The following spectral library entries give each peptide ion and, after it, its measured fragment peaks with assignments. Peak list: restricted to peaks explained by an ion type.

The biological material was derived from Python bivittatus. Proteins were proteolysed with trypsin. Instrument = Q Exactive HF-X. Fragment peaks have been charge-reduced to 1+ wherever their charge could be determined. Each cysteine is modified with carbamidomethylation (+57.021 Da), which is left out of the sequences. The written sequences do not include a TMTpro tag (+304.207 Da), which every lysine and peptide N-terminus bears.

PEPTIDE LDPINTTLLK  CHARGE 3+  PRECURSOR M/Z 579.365
198.087	16	internal-NT-H2O
216.098	8	internal-NT
305.214	23	whole tag
325.187	9	internal-PIN
390.303	4	a1
418.298	16	b1
451.320	95	y1
533.326	100	b2
564.404	83	y2
630.378	66	b3
677.488	24	y3
715.467	20	a4
743.463	77	b4
778.537	9	y4
857.506	19	b5
879.582	3	y5
940.542	14	b6-H2O
993.629	3	y6
1041.589	14	b7-H2O
Match probability: 99%

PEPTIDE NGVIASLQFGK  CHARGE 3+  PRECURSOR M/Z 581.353
120.081	23	imm. F
173.129	10	internal-SL-CO
201.124	6	internal-SL
226.164	3	y1++
242.150	7	internal-LQ
305.214	12	whole tag
329.183	2	internal-SLQ
419.258	5	b1
451.320	27	y1
476.279	17	b2
508.342	63	y2
547.354	11	a3
575.348	100	b3
655.411	47	y3
660.436	3	a4
688.432	55	b4
759.469	29	b5
765.458	12	y4-H2O
766.442	16	y4-NH3
783.469	12	y4
818.506	2	a6
828.491	46	b6-H2O
846.501	23	b6
941.576	5	b7-H2O
959.582	3	b7
1087.644	2	b8
Match probability: 99%

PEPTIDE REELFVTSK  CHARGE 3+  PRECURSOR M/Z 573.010
120.081	29	imm. F
305.214	10	whole tag
451.320	27	y1
538.352	36	y2
639.399	48	y3
691.405	14	a3
702.375	21	b3-NH3
719.400	38	b3
738.468	14	y4
804.489	13	a4
815.458	23	b4-NH3
832.484	21	b4
885.536	7	y5
951.558	44	a5
962.526	15	b5-NH3
979.553	62	b5
1050.626	36	a6
1061.593	4	b6-NH3
1078.621	32	b6
1151.674	12	a7
1161.658	14	b7-H2O
1179.667	17	b7
1238.707	10	a8
1248.688	5	b8-H2O
1266.701	10	b8
1717.012	100	parent
Match probability: 99%

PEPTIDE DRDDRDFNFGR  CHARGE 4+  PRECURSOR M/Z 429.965
112.087	19	imm. R-NH3
120.081	100	imm. F
158.092	21	y1-NH3
175.119	43	y1
215.114	10	y2-NH3
232.141	21	y2
305.214	49	whole tag
362.182	6	y3-NH3
379.209	27	y3
387.162	6	internal-RDD
392.247	6	a1
420.241	25	b1
456.228	13	y7++
476.226	20	y4-NH3
493.252	23	y4
640.321	10	y5
806.396	9	b4
962.497	6	b5
1009.448	9	y8-NH3
1060.499	46	b6-NH3
1077.523	15	b6
1124.480	7	y9-NH3
Match probability: 99%

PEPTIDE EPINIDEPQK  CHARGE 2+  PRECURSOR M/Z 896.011
228.134	3	internal-IN
305.214	18	whole tag
325.187	7	internal-PIN
406.262	18	a1
434.257	100	b1
438.271	3	internal-PINI
451.320	35	y1
531.310	6	b2
553.298	6	internal-PINID
579.379	4	y2
616.399	8	a3
644.394	18	b3
676.431	93	y3
682.341	4	internal-PINIDE
730.444	2	a4
758.437	19	b4
787.464	20	y4-H2O
805.474	23	y4
843.527	2	a5
871.522	12	b5
920.502	22	y5
986.548	30	b6
1033.585	8	y6
1087.597	5	a7
1115.591	31	b7
1147.628	15	y7
1340.704	6	b9
1357.766	38	y9
1791.015	90	parent
Match probability: 99%